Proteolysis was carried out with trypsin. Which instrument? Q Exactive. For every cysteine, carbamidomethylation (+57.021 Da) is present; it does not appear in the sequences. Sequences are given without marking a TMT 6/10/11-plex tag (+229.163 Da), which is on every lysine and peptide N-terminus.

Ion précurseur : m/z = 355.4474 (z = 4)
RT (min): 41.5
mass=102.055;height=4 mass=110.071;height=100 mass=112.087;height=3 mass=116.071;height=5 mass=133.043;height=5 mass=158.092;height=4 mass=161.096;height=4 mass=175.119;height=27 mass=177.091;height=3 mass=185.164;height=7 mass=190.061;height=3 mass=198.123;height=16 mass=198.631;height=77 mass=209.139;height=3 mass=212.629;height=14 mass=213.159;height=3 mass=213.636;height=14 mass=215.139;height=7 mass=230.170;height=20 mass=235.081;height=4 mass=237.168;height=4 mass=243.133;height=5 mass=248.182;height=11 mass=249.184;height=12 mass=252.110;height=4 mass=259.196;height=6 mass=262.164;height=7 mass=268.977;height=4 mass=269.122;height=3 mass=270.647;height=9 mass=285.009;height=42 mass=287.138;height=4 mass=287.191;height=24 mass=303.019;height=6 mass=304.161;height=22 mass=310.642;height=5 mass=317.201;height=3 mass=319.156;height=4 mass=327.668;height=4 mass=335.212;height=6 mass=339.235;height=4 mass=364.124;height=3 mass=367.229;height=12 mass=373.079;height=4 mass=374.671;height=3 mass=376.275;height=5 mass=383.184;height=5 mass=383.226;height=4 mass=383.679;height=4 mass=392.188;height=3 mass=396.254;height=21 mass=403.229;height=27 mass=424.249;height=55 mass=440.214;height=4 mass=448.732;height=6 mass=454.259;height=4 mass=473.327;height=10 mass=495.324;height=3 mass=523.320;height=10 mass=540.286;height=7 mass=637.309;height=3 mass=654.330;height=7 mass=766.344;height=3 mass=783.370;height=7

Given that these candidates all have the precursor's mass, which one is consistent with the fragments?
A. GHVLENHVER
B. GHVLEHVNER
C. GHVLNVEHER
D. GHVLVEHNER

(A)

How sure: confident, 99%
Peak labels: [(102.055, "immonium E"), (110.071, "immonium H"), (112.087, "immonium R-NH3"), (158.092, "y1-NH3"), (175.119, "y1"), (185.164, "int VL-CO"), (212.629, "b2++"), (213.159, "int VL"), (215.139, "int LE-CO"), (230.170, "cleaved tag"), (243.133, "int LE"), (252.110, "int NH"), (259.196, "a1"), (262.164, "b3++"), (270.647, "y4++"), (287.191, "b1"), (304.161, "y2"), (319.156, "y5-NH3++"), (327.668, "y5++"), (383.184, "y6-H2O++"), (383.226, "b5++"), (383.679, "y6-NH3++"), (392.188, "y6++"), (396.254, "a2"), (403.229, "y3"), (424.249, "b2"), (440.214, "y7-NH3++"), (448.732, "y7++"), (495.324, "a3"), (523.320, "b3"), (540.286, "y4"), (637.309, "y5-NH3"), (654.330, "y5"), (766.344, "y6-NH3"), (783.370, "y6")]